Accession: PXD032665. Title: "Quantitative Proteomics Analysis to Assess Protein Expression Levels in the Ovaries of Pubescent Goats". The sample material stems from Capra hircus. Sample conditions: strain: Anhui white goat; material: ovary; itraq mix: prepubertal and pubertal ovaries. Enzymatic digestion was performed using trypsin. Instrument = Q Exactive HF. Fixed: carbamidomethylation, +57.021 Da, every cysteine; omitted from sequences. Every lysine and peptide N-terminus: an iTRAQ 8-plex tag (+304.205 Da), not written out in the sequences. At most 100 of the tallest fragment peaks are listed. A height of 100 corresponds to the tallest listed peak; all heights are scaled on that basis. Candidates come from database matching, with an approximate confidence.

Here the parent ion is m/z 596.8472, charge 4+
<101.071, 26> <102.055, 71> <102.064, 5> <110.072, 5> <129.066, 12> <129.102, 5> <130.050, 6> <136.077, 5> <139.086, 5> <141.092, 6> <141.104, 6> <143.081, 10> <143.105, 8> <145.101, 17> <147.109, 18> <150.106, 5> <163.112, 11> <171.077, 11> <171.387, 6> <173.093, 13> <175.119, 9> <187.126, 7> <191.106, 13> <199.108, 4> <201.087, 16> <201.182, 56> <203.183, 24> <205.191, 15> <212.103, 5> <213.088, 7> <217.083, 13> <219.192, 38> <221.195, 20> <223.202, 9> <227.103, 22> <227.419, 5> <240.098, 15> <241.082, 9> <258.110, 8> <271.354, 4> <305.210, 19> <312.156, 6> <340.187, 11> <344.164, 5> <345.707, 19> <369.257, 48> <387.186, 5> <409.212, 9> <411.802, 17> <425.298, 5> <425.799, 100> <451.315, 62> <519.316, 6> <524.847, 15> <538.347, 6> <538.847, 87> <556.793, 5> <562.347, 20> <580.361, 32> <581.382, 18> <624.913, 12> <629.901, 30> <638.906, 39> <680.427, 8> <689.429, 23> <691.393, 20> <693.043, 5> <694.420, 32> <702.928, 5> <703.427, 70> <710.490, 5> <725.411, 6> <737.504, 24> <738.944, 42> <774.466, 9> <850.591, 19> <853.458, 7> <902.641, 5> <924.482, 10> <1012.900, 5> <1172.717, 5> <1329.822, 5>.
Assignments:
* 451.315 = y1
* 580.361 = y2
* 737.504 = b1
* 369.257 = b1^2
* 850.591 = b2
* 425.799 = b2^2
* 538.847 = b4^2
* 638.906 = b6^2
* 703.427 = b7^2
* 738.944 = b8^2
* 774.466 = b9^2
* 562.347 = y2-H2O
* 691.393 = y3-NH3
* 345.707 = y3-H2O^2
* 629.901 = b6-H2O^2
* 694.420 = b7-H2O^2
* 143.081 = int. AA
* 173.093 = int. EA-CO
* 199.108 = int. PE-CO
* 201.087 = int. EA
* 217.083 = int. SE
* 227.103 = int. PE
* 340.187 = int. LPE
* 101.071 = Q immonium
* 102.055 = E immonium
* 305.210 = cleaved tag
Top hit: KLPELSEAAEQEK (99%)
Modifications: only the fixed ones
Theoretical neutral mass: 2383.3727 Da
Error: -5.4 ppm
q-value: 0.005
Measured neutral mass: 2383.360 Da
Peptide ends: one end was not made by the enzyme